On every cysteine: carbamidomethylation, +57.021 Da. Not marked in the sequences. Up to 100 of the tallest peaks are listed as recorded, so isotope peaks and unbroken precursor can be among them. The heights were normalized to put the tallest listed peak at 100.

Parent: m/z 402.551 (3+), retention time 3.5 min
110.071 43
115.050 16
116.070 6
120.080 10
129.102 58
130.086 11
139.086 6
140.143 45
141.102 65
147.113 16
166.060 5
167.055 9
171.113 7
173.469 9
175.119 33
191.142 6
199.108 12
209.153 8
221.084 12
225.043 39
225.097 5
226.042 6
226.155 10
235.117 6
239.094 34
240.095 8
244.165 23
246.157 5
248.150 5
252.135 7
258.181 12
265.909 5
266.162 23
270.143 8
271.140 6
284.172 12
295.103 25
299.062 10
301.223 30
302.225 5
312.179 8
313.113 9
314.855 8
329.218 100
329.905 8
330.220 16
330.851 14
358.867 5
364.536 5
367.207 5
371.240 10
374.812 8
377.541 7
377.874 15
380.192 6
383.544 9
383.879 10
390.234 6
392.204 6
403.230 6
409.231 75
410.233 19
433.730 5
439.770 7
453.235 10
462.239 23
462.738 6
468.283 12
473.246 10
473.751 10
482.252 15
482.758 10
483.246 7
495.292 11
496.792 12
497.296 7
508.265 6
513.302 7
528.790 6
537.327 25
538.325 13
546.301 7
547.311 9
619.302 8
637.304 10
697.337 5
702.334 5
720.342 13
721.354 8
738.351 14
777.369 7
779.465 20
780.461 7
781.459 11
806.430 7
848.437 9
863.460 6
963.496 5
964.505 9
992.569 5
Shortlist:
  K[GG]TESHHKPK [0.90]
Mods: a diglycine remnant of ubiquitin on K1
Matched intensity: 16%
Backbone bonds with an ion: 5 of 8
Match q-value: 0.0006
Precursor neutral mass: 1204.631 Da
Order not fixed by the main ion series: T2-E3, S4-H5, H6-K7
Annotated peaks:
y1	147.113
y2	244.165
y6(2+)	367.207
y8	963.496
y8(2+)	482.252
b5	697.337
y1-18	129.102
y1-17	130.086
y2-18	226.155
y8-18(2+)	473.246
immonium H	110.071
y8-18(2+) M+1	473.751
y8(2+) M+1	482.758

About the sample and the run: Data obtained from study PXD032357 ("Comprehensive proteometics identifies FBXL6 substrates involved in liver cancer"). Sample: Mus musculus. Experimental condition: material: liver tissue; health: hepatocellular carcinoma. Proteolytic enzyme: trypsin. Note that the data were acquired on Orbitrap Fusion with HCD fragmentation.